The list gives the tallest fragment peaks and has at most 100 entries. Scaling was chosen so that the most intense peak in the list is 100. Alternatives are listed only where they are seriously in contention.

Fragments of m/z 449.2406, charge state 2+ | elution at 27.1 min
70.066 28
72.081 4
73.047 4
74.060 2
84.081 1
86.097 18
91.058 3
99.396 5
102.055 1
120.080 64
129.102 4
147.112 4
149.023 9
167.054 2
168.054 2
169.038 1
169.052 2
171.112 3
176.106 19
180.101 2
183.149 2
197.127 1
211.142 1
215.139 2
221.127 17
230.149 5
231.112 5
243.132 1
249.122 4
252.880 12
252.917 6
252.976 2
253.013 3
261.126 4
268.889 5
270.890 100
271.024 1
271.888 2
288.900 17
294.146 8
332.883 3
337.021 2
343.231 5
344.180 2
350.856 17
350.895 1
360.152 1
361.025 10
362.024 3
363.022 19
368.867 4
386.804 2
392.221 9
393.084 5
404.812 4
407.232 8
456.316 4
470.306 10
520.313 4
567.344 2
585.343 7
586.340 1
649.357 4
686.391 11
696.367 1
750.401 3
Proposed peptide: FTEILM(ox)K (very high, 99%)
PTMs: oxidation on M6
Chemical formula: C41H68N8O12S
Calculated mass: 896.4677 Da
Mass error: -1.2 ppm
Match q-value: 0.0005
What each peak is: 147.112 is y1 | 294.146 is y2 | 407.232 is y3 | 520.313 is y4 | 649.357 is y5 | 750.401 is y6 | 249.122 is b2 | 129.102 is y1-H2O | 230.149 is y2-CH4SO | 343.231 is y3-CH4SO | 456.316 is y4-CH4SO | 231.112 is b2-H2O | 360.152 is b3-H2O | 221.127 is a2 | 344.180 is internal-TEI | 74.060 is imm T | 84.081 is imm K-NH3 | 86.097 is imm L/I | 102.055 is imm E | 120.080 is imm F

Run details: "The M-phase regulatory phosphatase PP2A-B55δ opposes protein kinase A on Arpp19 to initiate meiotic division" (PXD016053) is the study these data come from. Species sampled: Xenopus laevis. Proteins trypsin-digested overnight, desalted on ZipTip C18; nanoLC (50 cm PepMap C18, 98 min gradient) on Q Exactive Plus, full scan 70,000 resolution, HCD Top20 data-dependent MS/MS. Digest: trypsin. Note that the instrument was Q Exactive Plus.